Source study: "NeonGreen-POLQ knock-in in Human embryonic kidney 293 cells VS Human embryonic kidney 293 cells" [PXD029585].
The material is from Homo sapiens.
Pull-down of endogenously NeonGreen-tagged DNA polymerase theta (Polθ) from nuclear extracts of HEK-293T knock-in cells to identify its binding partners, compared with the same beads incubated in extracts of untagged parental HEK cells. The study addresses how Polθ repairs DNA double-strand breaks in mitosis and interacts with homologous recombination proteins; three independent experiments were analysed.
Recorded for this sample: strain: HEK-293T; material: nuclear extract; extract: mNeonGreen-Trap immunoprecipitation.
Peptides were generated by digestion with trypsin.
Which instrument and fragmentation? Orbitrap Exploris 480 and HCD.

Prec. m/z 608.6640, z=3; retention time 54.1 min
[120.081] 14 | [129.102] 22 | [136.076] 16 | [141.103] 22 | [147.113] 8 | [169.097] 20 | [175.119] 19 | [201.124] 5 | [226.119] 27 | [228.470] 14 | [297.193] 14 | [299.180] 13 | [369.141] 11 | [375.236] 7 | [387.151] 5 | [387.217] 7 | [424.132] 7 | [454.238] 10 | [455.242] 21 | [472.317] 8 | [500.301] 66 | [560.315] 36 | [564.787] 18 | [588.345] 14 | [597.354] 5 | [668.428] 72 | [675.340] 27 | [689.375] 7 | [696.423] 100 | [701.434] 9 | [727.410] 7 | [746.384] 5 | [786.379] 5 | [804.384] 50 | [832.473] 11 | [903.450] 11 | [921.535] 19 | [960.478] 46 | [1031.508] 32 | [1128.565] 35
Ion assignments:
m/z 120.081: b2-NH3++
m/z 141.103: internal PA-CO
m/z 169.097: internal PA
m/z 175.119: y1+
m/z 201.124: internal TV
m/z 226.119: internal PAG
m/z 299.180: b5++
m/z 375.236: y3+
m/z 387.217: b3+
m/z 500.301: b4+
m/z 560.315: y5+
m/z 564.787: y11++
m/z 597.354: b5+
m/z 668.428: a6+
m/z 675.340: y6+
m/z 696.423: b6+
m/z 786.379: y7-H2O+
m/z 804.384: y7+
m/z 903.450: y8+
m/z 921.535: b9+
m/z 960.478: y9+
m/z 1031.508: y10+
m/z 1128.565: y11+
Interpretation: RVMIPVPAGVEDGQTVR
Match probability: 99%
Modifications: none
Mass error: -1.2 ppm
Share of listed intensity explained: 78%
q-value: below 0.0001
From protein: DnaJ homolog subfamily A member 3, mitochondrial (DNAJA3, Q96EY1)
Residues: 303-319
Taxon: Homo sapiens
Precursor neutral mass: 1822.970 Da